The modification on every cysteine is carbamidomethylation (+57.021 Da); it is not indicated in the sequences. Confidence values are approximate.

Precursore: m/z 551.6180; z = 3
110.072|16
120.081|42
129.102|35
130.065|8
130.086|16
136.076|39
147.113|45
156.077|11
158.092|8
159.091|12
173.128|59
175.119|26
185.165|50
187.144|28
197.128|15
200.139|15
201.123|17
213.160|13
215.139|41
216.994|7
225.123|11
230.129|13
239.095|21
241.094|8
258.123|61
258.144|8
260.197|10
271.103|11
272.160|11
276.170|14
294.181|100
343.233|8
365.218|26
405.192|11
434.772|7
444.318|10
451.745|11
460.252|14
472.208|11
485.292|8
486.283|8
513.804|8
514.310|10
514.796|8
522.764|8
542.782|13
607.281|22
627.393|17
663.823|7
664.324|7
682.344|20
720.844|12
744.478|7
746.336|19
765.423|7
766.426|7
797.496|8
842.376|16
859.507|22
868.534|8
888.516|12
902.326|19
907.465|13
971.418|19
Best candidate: VINIK[GG]ECPLCHR, 0.99
Molecular formula: C69H117N23O20S2 | Precursor mass error: +2.1 ppm | Taxon: Phaffia rhodozyma | Observed mass: 1651.832 Da
Matched peaks: 110.072 (immonium H) | 158.092 (y1-NH3+) | 175.119 (y1+) | 185.165 (a2+) | 213.160 (b2+) | 472.208 (y3+) | 607.281 (y8++) | 663.823 (y9++) | 664.324 (y9++ isotope) | 682.344 (y5+) | 720.844 (y10++) | 842.376 (y6+) | 971.418 (y7+)

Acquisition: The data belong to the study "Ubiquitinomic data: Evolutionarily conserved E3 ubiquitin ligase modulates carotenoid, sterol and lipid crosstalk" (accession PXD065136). The sample material stems from Phaffia rhodozyma. Sample details: strain: CBS 6938; genotype: wild type; material: cells; time: 12 h culture; extract: K-ε-GG ubiquitin remnant peptide enrichment. Protein digestion was performed with trypsin. Spectra were acquired by HCD fragmentation; the instrument was Q Exactive HF-X.